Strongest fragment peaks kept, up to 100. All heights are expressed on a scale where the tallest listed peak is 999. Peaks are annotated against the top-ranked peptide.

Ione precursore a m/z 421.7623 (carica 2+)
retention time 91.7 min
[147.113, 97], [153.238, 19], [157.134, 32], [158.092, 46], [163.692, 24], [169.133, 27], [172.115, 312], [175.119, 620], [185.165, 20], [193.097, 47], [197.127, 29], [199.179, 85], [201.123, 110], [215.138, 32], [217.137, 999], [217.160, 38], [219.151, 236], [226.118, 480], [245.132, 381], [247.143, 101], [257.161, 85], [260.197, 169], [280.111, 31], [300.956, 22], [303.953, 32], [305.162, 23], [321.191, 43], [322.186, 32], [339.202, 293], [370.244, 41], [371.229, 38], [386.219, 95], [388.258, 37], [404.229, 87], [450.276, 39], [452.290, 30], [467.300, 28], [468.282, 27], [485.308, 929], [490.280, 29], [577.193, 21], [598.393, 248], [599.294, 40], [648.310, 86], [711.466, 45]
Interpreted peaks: {"147.113": "y1", "260.197": "y2", "388.258": "y3", "485.308": "y4", "598.393": "y5", "245.132": "b2", "370.244": "y3-H2O", "371.229": "y3-NH3", "467.300": "y4-H2O", "468.282": "y4-NH3", "217.137": "a2", "226.118": "internal PQ", "339.202": "internal IPQ", "452.290": "internal LIPQ"}
Best match: MLIPQLK
Match confidence: near certain
Modified residues: none
Calculated mass: 841.5095 Da
Mass error: +0.6 ppm
Matched intensity: 60%
Cleavages seen: 5 of 6
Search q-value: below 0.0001
Protein: Mediator of RNA polymerase II transcription subunit 29 (MED29, Q9NX70)
Organism: Homo sapiens
Neutral mass: 841.510 Da
Residues the ladder does not order: M1-L2

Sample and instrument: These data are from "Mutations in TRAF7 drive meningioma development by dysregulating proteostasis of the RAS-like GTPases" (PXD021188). Sample origin: Homo sapiens. The study asks how loss of the E3 ubiquitin ligase TRAF7, mutated in meningioma, rewires the proteome of primary meningeal cells. These shotgun proteome runs likely compare TRAF7 knockdown (shTRAF7) with GFP control knockdown (shGFP), in triplicate. Sample conditions: material: primary meningeal cells; extract: tryptic digest, total proteome. Proteolysis: trypsin. Instrument of acquisition: Q Exactive HF.